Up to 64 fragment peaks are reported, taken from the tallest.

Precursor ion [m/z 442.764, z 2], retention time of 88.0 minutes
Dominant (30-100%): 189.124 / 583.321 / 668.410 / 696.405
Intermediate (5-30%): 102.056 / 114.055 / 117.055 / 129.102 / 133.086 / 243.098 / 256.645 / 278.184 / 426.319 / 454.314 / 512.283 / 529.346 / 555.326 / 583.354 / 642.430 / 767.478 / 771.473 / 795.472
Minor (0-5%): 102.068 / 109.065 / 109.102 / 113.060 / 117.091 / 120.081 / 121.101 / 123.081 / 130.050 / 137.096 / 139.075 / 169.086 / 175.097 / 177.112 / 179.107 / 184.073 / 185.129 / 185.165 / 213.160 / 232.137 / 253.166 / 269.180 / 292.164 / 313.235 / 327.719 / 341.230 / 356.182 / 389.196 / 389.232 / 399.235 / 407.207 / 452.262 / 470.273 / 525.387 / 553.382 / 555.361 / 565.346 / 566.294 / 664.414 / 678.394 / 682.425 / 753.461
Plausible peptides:
1. [+42.0106]-AELRALVA, probability 0.99
Observed mass: 883.513 Da; Stretches of unproven order: none
Annotated peaks: 102.06 immonium E, 114.06 b1, 185.13 internal AL, 185.17 internal LV-CO, 189.12 y2, 213.16 internal LV, 243.10 b2, 256.65 b4++, 292.16 b5++, 341.23 internal LRA, 356.18 b3, 389.23 b7-H2O++, 399.24 internal ELR, 454.31 internal LRAL, 470.27 internal ELRA, 512.28 b4, 529.35 y5, 555.33 a5, 566.29 b5-NH3, 583.32 b5, 642.43 y6, 668.41 a6, 678.39 b6-H2O, 696.41 b6, 753.46 y7-H2O, 767.48 a7, 771.47 y7, 795.47 b7

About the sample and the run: Material from Mus musculus was analysed. Keep in mind that nobody digested this sample with a protease before measuring it. Precursor fragmentation: HCD.